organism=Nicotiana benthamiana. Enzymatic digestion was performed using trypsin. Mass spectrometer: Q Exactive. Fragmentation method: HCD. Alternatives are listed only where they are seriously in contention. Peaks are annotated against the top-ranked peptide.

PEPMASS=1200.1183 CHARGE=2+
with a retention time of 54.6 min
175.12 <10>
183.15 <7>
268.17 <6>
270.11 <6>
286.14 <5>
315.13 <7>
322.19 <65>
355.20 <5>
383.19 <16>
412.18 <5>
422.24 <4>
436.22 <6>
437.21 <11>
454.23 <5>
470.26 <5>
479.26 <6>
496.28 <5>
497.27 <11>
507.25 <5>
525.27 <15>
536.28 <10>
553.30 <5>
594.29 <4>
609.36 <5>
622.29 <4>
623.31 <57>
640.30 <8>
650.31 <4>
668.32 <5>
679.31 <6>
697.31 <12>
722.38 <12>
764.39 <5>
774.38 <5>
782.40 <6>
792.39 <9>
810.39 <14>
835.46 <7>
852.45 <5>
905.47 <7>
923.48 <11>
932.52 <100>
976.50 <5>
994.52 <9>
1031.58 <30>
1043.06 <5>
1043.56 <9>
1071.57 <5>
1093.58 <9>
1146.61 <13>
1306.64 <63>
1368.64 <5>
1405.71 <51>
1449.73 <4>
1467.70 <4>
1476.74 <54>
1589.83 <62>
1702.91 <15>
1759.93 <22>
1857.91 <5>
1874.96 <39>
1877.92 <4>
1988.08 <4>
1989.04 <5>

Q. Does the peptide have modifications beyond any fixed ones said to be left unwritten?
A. Yes. Modification(s): deamidation on N7 and carbamidomethylation on C13.

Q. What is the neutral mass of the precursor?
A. Neutral mass = 2 × (m/z − 1.00728) = 2398.222 Da.

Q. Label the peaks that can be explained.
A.
- y1, 175.12
- GPL internal, 268.17
- DGP internal, 270.11
- LN(+0.98)G internal, 286.14
- b4, 315.13
- y2, 322.19
- DGPL internal, 383.19
- b5, 412.18
- y3, 437.21
- PLN(+0.98)GI internal, 496.28
- a6, 497.27
- b6-H2O, 507.25
- b6, 525.27
- y4, 536.28
- PLN(+0.98)GIL internal, 609.36
- b7-H2O, 622.29
- y5, 623.31
- b7, 640.30
- b8-H2O, 679.31
- b8, 697.31
- y6, 722.38
- a9, 782.40
- b9-H2O, 792.39
- b9, 810.39
- y7, 835.46
- b10-H2O, 905.47
- b10, 923.48
- y8, 932.52
- b11-H2O, 976.50
- b11, 994.52
- y9, 1031.58
- y19^2, 1043.06
- y19^2 isotope, 1043.56
- y20^2, 1071.57
- b12, 1093.58
- y10, 1146.61
- y11, 1306.64
- b14, 1368.64
- y12, 1405.71
- b15, 1467.70
- y13, 1476.74
- y14, 1589.83
- y15, 1702.91
- y16, 1759.93
- y17-NH3, 1857.91
- y17, 1874.96

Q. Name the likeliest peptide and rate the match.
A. AADGPLN(+0.98)GILAVC(+57.02)DVPLVSVDFR
Conf.: 99%

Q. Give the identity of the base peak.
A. It is y8 at m/z 932.52: the last 8 residues (PLVSVDFR), charge 1+.

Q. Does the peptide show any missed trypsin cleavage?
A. None present.

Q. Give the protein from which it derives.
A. Glyceraldehyde-3-phosphate dehydrogenase (LOC104229906, A0A1U7WUG0, Nicotiana sylvestris), residues 350 to 372; number of other genes with the same peptide: 1.

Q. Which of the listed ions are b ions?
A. b4, b5, b6, b7, b8, b9, b10, b11, b12, b14 and b15.